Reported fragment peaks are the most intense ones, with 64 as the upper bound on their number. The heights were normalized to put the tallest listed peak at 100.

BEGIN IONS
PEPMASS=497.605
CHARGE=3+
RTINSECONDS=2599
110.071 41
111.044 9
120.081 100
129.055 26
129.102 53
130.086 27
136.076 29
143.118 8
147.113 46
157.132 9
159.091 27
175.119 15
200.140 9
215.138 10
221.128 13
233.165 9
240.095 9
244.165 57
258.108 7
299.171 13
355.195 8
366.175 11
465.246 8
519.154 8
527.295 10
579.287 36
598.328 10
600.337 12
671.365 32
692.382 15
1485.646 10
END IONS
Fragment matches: 147.113 is y1+ +K, 244.165 is y2+ +P, 600.337 is y5+ +VQE, 671.365 is y6+ +A, 366.175 is b3+ +DLH, 465.246 is b4+ +V, 579.287 is b5+ +N, 692.382 is b6+ +I, 129.102 is y1-H2O+, 130.086 is y1-NH3+, 355.195 is y3-H2O+, 240.095 is QE-H2O internal, 258.108 is QE internal, 299.171 is QAV internal, 110.071 is imm. H
Suggested sequence: DLHVNIQAVQEPK 0.99
Chemical formula: C65H107N19O21 | Intensity explained: 55% | Bonds covered: 8 of 12 | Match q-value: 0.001 | Precursor neutral mass: 1489.793 Da | Stretches of unproven order: D1-H3, V9-E11

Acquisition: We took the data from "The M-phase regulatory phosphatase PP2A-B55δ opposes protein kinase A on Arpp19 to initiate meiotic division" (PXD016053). Sample from Xenopus laevis. Proteins trypsin-digested overnight, desalted on ZipTip C18; nanoLC (50 cm PepMap C18, 98 min gradient) on Q Exactive Plus, full scan 70,000 resolution, HCD Top20 data-dependent MS/MS. Proteolysis was carried out with trypsin. Note that the instrument was Q Exactive Plus.